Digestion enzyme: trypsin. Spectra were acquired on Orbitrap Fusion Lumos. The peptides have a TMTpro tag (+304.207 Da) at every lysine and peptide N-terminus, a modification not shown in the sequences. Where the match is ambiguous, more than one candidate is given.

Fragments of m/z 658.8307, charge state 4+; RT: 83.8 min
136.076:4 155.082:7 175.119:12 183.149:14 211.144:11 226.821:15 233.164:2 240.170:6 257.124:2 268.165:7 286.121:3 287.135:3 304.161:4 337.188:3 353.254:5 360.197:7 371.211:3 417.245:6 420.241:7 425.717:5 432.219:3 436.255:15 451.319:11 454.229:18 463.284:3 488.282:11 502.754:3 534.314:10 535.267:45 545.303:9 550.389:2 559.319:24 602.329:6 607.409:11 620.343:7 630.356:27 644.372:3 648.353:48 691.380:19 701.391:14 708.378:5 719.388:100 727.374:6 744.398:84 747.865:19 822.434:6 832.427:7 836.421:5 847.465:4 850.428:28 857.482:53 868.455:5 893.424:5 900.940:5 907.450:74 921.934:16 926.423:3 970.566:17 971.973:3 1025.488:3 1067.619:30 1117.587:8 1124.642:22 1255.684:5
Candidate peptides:
1. MPSAVGYQPTLAEEMGVLQER, carrying a sodium ion in place of a proton (+21.982 Da) at an undetermined site - 0.90
Ions assigned: 747.865 -> y13²⁺, 691.380 -> b4, 921.934 -> y16²⁺, 436.255 -> b1, 701.391 -> y6, 175.119 -> y1, 545.303 -> y4, 620.343 -> b3, 832.427 -> y7, 602.329 -> b3-H2O, 893.424 -> y15²⁺, 136.076 -> immonium Y, 847.465 -> b6, 304.161 -> y2, 287.135 -> y2-NH3, 432.219 -> y3, 644.372 -> y5